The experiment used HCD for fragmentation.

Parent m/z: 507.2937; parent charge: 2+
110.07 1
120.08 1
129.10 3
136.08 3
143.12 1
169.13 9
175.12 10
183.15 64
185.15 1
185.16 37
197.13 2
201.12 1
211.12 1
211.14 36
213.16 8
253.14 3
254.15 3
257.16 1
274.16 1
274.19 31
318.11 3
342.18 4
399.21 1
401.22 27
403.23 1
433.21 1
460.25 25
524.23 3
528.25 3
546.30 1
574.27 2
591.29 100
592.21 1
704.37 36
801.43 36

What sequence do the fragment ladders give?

The neutral mass of the precursor (m/z 507.2937, 2+) is 1012.573 Da.

The y ions, taken from the C-terminus, build up from water plus a proton (19.018):
y1 175.12: +156.10 = R
y2 274.19: +99.07 = V
y3 403.23: +129.04 = E
y4 460.25: +57.02 = G
y5 591.29: +131.04 = M
y6 704.37: +113.08 = L/I
y7 801.43: +97.06 = P
Between the last y ion and the whole peptide (MH+): 212.15 = tentatively L/I + V, order unknown

The steps fix [212.15 Da]PLMGEVR, where a mass stands for residues that they leave open. I and L are not distinguished.

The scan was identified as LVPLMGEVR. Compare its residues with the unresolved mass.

Gap 212.15 -> LV (212.152)
The whole peptide comes to 1012.574 Da, against 1012.573 measured.

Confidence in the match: 99%
Marked peaks: 169.13: int VP-CO | 175.12: y1+ | 183.15: int PL-CO | 185.16: a2+ | 197.13: int VP | 211.14: int PL | 213.16: b2+ | 257.16: y2-NH3+ | 274.19: y2+ | 318.11: int MGE | 342.18: int PLM | 399.21: int PLMG | 401.22: y7++ | 403.23: y3+ | 460.25: y4+ | 528.25: int PLMGE | 574.27: y5-NH3+ | 591.29: y5+ | 704.37: y6+ | 801.43: y7+